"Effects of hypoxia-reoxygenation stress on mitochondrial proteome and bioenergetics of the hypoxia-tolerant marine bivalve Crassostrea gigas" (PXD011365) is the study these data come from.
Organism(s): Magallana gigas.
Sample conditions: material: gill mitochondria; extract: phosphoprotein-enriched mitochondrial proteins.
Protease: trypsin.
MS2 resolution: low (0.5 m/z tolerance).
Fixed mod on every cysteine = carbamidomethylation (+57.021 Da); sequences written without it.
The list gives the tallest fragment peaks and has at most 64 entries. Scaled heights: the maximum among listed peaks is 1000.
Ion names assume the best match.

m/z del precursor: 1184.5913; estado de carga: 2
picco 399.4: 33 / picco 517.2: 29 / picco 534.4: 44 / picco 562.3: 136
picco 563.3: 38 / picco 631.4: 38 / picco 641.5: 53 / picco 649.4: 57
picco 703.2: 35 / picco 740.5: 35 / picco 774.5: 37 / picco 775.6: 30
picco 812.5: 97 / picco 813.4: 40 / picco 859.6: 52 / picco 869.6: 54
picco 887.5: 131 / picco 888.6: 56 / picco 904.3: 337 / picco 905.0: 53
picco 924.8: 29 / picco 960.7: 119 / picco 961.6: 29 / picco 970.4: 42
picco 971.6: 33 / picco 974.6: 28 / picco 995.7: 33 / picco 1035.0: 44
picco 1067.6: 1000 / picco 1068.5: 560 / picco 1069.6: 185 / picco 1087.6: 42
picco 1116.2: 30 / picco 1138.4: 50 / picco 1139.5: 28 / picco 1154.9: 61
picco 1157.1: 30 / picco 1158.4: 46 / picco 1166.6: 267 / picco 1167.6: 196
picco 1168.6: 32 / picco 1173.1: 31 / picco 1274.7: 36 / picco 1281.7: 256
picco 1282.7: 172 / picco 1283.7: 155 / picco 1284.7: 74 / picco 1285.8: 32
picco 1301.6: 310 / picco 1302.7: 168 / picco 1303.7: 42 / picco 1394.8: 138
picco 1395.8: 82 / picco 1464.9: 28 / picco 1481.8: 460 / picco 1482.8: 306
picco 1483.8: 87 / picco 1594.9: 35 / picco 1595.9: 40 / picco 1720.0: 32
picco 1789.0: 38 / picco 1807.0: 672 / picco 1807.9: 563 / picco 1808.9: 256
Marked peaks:
y5 649.4
y6 +Y 812.5
y9 +PSA 1067.6
y10 +V 1166.6
y11 +D 1281.7
y12 +L 1394.8
y13 +S 1481.8
y14 +I 1594.9
y16 +PD 1807.0
y16++ 904.3
y17++ +L 960.7
b5 562.3
b7 +PD 774.5
b8 +I 887.5
b9 +S 974.6
b10 +L 1087.6
b12 +DV 1301.6
b16 1720.0
y16-H2O 1789.0
b8-H2O 869.6
a5 534.4
a8 859.6
b5 isotope 563.3
y6 isotope 813.4
b8 isotope 888.6
y9 isotope 1068.5
y10 isotope 1167.6
y11 isotope 1282.7
b12 isotope 1302.7
y12 isotope 1395.8
y13 isotope 1482.8
y14 isotope 1595.9
y16 isotope 1807.9
Assignment: VYDALPDISLDVPSAYTLMER (confident)
Theoretical neutral mass: 2367.1668 Da | Mass error: +0.5 ppm | Intensity explained: 79% | Neutral mass: 2367.168 Da | Order not shown by the fragments: V1-A4, P6-D7, P13-A15, T17-R21